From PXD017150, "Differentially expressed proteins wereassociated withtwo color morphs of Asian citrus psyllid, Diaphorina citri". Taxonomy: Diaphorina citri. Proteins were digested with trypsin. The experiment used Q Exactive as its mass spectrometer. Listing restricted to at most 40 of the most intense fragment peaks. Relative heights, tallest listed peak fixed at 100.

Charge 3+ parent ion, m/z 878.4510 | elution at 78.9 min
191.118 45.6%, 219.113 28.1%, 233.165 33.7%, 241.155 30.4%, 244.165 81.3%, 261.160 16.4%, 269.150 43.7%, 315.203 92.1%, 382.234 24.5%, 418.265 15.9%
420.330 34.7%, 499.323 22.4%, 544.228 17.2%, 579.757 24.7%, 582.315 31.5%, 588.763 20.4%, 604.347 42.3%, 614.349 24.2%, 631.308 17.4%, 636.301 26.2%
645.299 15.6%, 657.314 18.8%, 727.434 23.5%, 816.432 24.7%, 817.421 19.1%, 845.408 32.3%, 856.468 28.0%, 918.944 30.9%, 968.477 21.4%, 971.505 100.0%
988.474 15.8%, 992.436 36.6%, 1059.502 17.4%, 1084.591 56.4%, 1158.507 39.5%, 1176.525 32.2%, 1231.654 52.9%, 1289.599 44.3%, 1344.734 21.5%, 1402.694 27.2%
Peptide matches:
  AFEEADKNSPSIIFIDELDAIAPK, firm
Calculated monoisotopic mass: 2632.3272 Da
Mass error: +1.5 ppm
Share of listed intensity explained: 68%
Order not shown by the fragments: A1-F2, E3-S9, P10-S11, A20-I21, P23-K24
Fragment assignments:
- y2+, 244.165
- y3+, 315.203
- y5+, 499.323
- y6+, 614.349
- y7+, 727.434
- y8+, 856.468
- y9+, 971.505
- y10+, 1084.591
- y11+, 1231.654
- y12+, 1344.734
- b2+, 219.113
- b9+, 992.436
- b11+, 1176.525
- b11++, 588.763
- b12+, 1289.599
- b12++, 645.299
- b13+, 1402.694
- b11-H2O+, 1158.507
- b11-H2O++, 579.757
- b12-H2O++, 636.301
- b19-NH3++, 1059.502
- a2+, 191.118
- int(IF-CO), 233.165
- int(IF), 261.160